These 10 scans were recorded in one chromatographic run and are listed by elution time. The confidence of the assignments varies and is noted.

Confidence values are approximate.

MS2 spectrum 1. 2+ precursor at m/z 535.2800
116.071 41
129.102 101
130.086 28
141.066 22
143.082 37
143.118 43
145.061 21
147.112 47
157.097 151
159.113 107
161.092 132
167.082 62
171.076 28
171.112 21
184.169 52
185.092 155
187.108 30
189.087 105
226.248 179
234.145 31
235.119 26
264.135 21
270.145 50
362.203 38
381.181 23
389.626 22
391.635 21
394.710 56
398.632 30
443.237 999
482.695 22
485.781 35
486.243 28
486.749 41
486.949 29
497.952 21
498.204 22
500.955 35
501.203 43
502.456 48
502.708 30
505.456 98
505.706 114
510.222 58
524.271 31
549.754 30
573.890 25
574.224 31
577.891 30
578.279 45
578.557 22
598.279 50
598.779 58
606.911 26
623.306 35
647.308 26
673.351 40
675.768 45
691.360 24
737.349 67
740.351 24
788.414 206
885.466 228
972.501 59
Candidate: PSPPITDTNK (high, 99%)
Annotated peaks: y1-H2O (129.102), y1-NH3 (130.086), y1 (147.112), a2 (157.097), b2-H2O (167.082), b2 (185.092), b3-H2O (264.135), y3 (362.203), y7++ (394.710), y8++ (443.237), y9++ (486.749), int PPITD (524.271), y5 (578.279), y6-H2O (673.351), y6 (691.360), y7 (788.414), y8 (885.466), y9 (972.501)

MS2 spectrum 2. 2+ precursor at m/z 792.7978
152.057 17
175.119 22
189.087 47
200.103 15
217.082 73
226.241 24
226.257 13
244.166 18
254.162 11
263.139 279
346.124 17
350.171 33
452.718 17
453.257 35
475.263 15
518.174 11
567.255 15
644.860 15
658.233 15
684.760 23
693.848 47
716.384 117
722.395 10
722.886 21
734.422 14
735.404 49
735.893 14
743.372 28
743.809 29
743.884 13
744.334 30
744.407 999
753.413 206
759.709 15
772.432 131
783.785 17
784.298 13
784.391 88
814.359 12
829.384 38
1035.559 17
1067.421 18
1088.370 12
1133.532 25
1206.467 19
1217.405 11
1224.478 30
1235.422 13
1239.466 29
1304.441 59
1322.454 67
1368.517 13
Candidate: SEEGDGT[+79.9663]PHSSASPF (fairly high, 85%)
Annotated peaks: a2 (189.087), b2 (217.082), y2 (263.139), b3 (346.124), y3 (350.171), b5 (518.174), int PHSSAS (567.255), b7-H3PO4 (658.233), y13++ (684.760), parent-H3PO4++ (743.809), parent-H2O++ (783.785), y8 (829.384), y10 (1067.421), b12-H2O (1217.405), b13-H3PO4 (1224.478), b12 (1235.422), y12 (1239.466), b13-H2O (1304.441), b13 (1322.454), y13 (1368.517)

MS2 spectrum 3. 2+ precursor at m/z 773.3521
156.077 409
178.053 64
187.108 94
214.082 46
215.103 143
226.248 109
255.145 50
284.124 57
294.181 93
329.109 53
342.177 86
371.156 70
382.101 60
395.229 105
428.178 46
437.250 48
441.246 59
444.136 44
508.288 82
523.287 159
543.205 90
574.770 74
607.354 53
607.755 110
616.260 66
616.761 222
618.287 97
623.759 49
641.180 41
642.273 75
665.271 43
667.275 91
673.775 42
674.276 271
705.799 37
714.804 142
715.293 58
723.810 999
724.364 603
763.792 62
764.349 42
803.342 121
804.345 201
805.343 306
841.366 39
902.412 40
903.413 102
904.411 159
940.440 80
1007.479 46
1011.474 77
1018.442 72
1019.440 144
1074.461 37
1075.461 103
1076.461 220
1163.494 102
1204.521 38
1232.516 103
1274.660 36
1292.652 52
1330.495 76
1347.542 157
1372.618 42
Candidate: VLSHAVS[+79.9663]ESDVSVH (medium, 65%); alternatively VLSHAVSES[+79.9663]DVSVH (very low, 35%)
Too few site-determining ions to place the modification firmly.
Annotated peaks, taking the likeliest candidate: y1 (156.077), int VS (187.108), int DV (215.103), y2 (255.145), y3 (342.177), b4 (437.250), y4 (441.246), b5 (508.288), y11-H3PO4++ (574.770), b6 (607.354), y12-H3PO4++ (618.287), y11++ (623.759), y12++ (667.275), y13-H2O++ (714.804), y13++ (723.810), parent-H3PO4++ (724.364), parent-H2O++ (764.349), y8-H3PO4 (841.366), y9-H3PO4 (940.440), b10-H3PO4 (1007.479), y10-H3PO4 (1011.474), b11 (1204.521), b13-H3PO4 (1292.652), b13-H2O (1372.618)

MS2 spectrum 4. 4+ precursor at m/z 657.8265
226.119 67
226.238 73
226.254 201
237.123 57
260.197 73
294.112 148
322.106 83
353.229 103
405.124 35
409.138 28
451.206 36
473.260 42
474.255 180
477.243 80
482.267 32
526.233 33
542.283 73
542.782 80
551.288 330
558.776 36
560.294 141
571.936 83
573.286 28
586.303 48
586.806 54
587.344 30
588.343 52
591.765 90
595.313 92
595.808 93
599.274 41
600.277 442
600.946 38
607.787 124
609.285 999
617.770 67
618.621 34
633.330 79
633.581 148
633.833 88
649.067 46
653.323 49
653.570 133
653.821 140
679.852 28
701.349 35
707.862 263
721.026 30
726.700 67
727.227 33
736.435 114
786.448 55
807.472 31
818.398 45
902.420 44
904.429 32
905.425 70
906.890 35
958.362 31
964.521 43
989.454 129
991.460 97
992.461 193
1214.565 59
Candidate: RLT[+79.9663]PTRPSLSPQPQSSNQNHFR (medium, 75%); alternatively RLTPTRPSLS[+79.9663]PQPQSSNQNHFR (very low, 10%)
Too few site-determining ions to place the modification firmly.
Annotated peaks, taking the likeliest candidate: b3-H3PO4 (353.229), b3 (451.206), b9-H2O++ (542.782), y4 (573.286), b10-H2O++ (586.303), b10-H2O++ iso1 (586.806), b10++ (595.313), y10-NH3++ (599.274), y10++ (607.787), parent-H3PO4++++ (633.330), parent-H3PO4++++ iso1 (633.581), parent-H3PO4++++ iso2 (633.833), parent-H2O++++ (653.323), parent-NH3++++ (653.570), parent-NH3++++ iso1 (653.821), y5 (701.349), b12++ (707.862), y19+++ (726.700), y7 (902.420), y8 (989.454), y10 (1214.565)

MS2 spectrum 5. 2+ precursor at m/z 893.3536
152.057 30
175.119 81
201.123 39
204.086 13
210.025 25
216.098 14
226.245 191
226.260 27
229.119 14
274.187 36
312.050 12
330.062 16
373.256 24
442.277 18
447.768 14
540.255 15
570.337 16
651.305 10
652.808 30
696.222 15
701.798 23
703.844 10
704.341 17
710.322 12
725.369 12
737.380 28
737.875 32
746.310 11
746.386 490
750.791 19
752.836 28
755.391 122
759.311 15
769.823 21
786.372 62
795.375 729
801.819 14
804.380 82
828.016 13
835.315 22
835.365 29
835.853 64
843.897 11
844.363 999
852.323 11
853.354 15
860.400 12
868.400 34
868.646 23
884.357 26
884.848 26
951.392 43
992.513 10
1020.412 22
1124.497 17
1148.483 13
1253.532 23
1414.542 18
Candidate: LGDS[+79.9663]QDRVS[+79.9663]QS[+79.9663]VVR (high, 98%)
Annotated peaks: y1 (175.119), y2 (274.187), y3 (373.256), y4-H3PO4 (442.277), y4 (540.255), y5-H3PO4 (570.337), b6 (696.222), y11-H3PO4++ (701.798), y11++ (750.791), y12-H3PO4++ (759.311), y6 (835.315), parent-H3PO4++ (844.363), b7 (852.323), parent-NH3++ (884.848), b8 (951.392), y8-H3PO4 (992.513), b9-H3PO4 (1020.412), b10-H3PO4 (1148.483), b12-H3PO4 (1414.542)

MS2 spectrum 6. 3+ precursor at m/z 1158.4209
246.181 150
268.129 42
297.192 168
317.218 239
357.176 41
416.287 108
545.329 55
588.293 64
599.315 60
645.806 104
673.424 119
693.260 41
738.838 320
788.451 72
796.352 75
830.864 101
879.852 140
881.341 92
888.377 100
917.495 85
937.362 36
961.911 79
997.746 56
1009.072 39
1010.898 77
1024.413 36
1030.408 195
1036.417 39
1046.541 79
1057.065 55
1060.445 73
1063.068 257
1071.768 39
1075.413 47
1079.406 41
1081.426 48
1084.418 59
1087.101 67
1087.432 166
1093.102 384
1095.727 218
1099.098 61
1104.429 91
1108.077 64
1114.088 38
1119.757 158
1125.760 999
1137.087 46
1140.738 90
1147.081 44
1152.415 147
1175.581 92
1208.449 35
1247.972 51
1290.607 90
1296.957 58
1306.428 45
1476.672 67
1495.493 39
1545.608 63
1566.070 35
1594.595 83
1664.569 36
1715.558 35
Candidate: STPAKNS[+79.9663]DS[+79.9663]EEM[+15.9949]FDS[+79.9663]DGEDEEEDKEVAVK (fairly high, 90%); alternatively ST[+79.9663]PAKNSDS[+79.9663]EEM[+15.9949]FDS[+79.9663]DGEDEEEDKEVAVK (very low, 5%)
Too few site-determining ions to place the modification firmly.
Annotated peaks, taking the likeliest candidate: y2 (246.181), b3-H2O (268.129), int PAK (297.192), y3 (317.218), b4 (357.176), y4 (416.287), y5 (545.329), y10++ (588.293), b6 (599.315), y11++ (645.806), y6 (673.424), int PAKNS[+79.9663]D (693.260), y13++ (738.838), y7 (788.451), y14++ (796.352), y15-H3PO4++ (830.864), y15++ (879.852), b8 (881.341), y16-H3PO4++ (888.377), y8 (917.495), y16++ (937.362), y17-H3PO4++ (961.911), y17++ (1010.898), y9 (1046.541), y18-H2O++ (1075.413), b10-H3PO4 (1079.406), y18++ (1084.418), y27+++ (1095.727), parent-H3PO4+++ (1125.760), parent-CH4SO+++ (1137.087), parent-H2O+++ (1152.415), y10 (1175.581), b11-H3PO4 (1208.449), y21-H3PO4++ (1247.972), y11 (1290.607), y21++ (1296.957), b11 (1306.428), y13 (1476.672), b14 (1715.558)

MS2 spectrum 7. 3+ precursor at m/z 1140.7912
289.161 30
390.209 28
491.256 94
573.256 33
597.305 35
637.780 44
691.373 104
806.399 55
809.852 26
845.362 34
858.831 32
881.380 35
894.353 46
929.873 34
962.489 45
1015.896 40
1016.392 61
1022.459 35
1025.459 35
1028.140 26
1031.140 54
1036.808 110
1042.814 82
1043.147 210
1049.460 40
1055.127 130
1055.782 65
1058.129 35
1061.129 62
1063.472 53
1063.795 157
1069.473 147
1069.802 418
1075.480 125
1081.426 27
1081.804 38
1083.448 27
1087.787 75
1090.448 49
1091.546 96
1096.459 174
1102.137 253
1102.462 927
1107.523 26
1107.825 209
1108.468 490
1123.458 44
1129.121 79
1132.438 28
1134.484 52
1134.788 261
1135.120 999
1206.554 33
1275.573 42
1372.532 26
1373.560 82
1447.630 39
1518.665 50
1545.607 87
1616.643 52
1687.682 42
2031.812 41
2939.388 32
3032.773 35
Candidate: QREQT[+79.9663]S[+79.9663]RITESEQAAGDS[+79.9663]DEGVDSITTGGR (very low, 35%); alternatively QREQTS[+79.9663]RIT[+79.9663]ESEQAAGDS[+79.9663]DEGVDSITTGGR (very low, 25%); alternatively QREQT[+79.9663]SRIT[+79.9663]ESEQAAGDS[+79.9663]DEGVDSITTGGR (very low, 10%); alternatively QREQTS[+79.9663]RITES[+79.9663]EQAAGDS[+79.9663]DEGVDSITTGGR (very low, 10%)
Too few site-determining ions to place the modification firmly.
Annotated peaks, taking the likeliest candidate: y3 (289.161), y4 (390.209), y5 (491.256), y7 (691.373), y8 (806.399), b13-NH3++ (858.831), b14-NH3++ (894.353), b15-NH3++ (929.873), y10 (962.489), b17-NH3++ (1015.896), b17-NH3++ iso1 (1016.392), parent-H2O+++ (1134.788), parent-NH3+++ (1135.120), y12 (1206.554), y13-H3PO4 (1275.573), b10-NH3 (1372.532), y13 (1373.560), y15-H3PO4 (1447.630), y16-H3PO4 (1518.665), y15 (1545.607), y16 (1616.643), y17 (1687.682), y20 (2031.812)

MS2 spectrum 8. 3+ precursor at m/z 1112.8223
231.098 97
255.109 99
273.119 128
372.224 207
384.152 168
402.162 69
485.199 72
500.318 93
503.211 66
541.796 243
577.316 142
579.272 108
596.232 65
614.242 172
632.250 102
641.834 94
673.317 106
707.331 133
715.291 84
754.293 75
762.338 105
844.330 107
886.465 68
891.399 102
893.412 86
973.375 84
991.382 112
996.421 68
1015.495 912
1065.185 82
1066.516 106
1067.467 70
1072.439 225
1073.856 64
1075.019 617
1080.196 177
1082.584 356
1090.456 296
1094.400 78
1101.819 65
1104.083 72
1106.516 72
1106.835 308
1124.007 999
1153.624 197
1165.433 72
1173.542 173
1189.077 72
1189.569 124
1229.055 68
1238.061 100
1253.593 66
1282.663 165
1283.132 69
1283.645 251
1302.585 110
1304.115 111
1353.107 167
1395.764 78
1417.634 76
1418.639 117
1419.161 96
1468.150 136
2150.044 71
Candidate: GNTETETEEVPEAS[+79.9663]EEEIEAPVQEEKPQK (high, 99%)
Annotated peaks: int TE (231.098), b3-H2O (255.109), b3 (273.119), y3 (372.224), b4-H2O (384.152), b4 (402.162), b5-H2O (485.199), y4 (500.318), b5 (503.211), y9++ (541.796), y10++ (577.316), b6-H2O (614.242), b6 (632.250), y11++ (641.834), b7-H2O (715.291), b8-H2O (844.330), y7 (886.465), b9-H2O (973.375), b9 (991.382), b10-H2O (1072.439), y19-H3PO4++ (1075.019), y9 (1082.584), b10 (1090.456), y19++ (1124.007), y10 (1153.624), y20++ (1173.542), y21-H3PO4++ (1189.077), y21-H3PO4++ iso1 (1189.569), y21-H2O++ (1229.055), y21++ (1238.061), y22-H3PO4++ (1253.593), y11 (1282.663), y22++ (1302.585), y23-H3PO4++ (1304.115), y23++ (1353.107), y24++ (1417.634), y25-H3PO4++ (1419.161), y25++ (1468.150)

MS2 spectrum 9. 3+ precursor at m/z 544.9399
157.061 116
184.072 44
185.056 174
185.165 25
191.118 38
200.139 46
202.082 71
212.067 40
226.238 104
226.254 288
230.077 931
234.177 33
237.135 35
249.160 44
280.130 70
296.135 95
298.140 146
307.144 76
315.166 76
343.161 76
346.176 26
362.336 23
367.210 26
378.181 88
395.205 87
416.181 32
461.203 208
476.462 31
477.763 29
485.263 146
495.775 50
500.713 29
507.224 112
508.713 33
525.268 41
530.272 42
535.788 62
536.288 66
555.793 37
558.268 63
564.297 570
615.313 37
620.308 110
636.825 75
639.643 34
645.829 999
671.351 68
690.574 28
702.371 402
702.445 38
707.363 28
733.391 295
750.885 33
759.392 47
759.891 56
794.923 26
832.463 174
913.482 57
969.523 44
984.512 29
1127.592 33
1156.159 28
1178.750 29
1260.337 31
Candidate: N[+0.9840]NIYGTHVLLEAC[+57.0215]K (medium, 65%); alternatively NN[+0.9840]IYGTHVLLEAC[+57.0215]K (very low, 35%)
Too few site-determining ions to place the modification firmly.
Annotated peaks, taking the likeliest candidate: a2 (202.082), b2-H2O (212.067), b2 (230.077), int HV (237.135), int GTH (296.135), y2 (307.144), a3 (315.166), b3 (343.161), y3 (378.181), int GTHV (395.205), y8++ (485.263), y4 (507.224), y9++ (535.788), y9++ iso1 (536.288), y10++ (564.297), y5 (620.308), y11-H2O++ (636.825), y11++ (645.829), y12++ (702.371), y6 (733.391), y13-NH3++ (750.885), y13++ (759.392), y13++ iso1 (759.891), y7 (832.463), y8 (969.523), y10 (1127.592)

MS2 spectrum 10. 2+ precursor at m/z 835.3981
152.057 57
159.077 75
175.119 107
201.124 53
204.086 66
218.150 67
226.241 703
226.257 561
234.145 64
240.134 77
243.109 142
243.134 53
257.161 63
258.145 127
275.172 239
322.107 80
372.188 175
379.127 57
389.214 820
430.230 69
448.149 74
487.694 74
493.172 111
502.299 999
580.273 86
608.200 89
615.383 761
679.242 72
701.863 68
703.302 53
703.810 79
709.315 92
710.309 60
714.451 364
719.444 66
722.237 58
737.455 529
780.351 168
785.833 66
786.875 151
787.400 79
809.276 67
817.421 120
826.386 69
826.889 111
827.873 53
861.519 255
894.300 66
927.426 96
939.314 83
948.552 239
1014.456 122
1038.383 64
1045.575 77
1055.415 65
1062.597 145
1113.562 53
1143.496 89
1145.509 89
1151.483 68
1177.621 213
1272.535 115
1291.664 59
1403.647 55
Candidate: VC[+47.9847]AGNDNSFVILNQK (fairly high, 85%)
Annotated peaks: int NQ (243.109), y2-H2O (257.161), y2-NH3 (258.145), y2 (275.172), b3 (322.107), y3-NH3 (372.188), b4 (379.127), y3 (389.214), b5 (493.172), y4 (502.299), b6 (608.200), y5 (615.383), y6 (714.451), b7 (722.237), b8 (809.276), parent-H2O++ (826.386), parent-NH3++ (826.889), y7 (861.519), b9-NH3 (939.314), y8 (948.552), b10-NH3 (1038.383), y9-NH3 (1045.575), b10 (1055.415), y9 (1062.597), y10 (1177.621), y11 (1291.664)

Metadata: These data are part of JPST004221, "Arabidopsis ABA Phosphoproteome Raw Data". Origin (species): Arabidopsis thaliana. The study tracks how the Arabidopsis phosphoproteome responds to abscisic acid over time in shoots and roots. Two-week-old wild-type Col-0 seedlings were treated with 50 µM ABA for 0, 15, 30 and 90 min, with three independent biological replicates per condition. Experimental condition: strain: Col-0; genotype: wild type; material: root; treatment: abscisic acid (ABA); dose: 50 µM; time: 0 min; extract: phosphopeptide enrichment (HAMMOC). The sample was digested using trypsin. MS/MS on Q Exactive, fragmentation by HCD.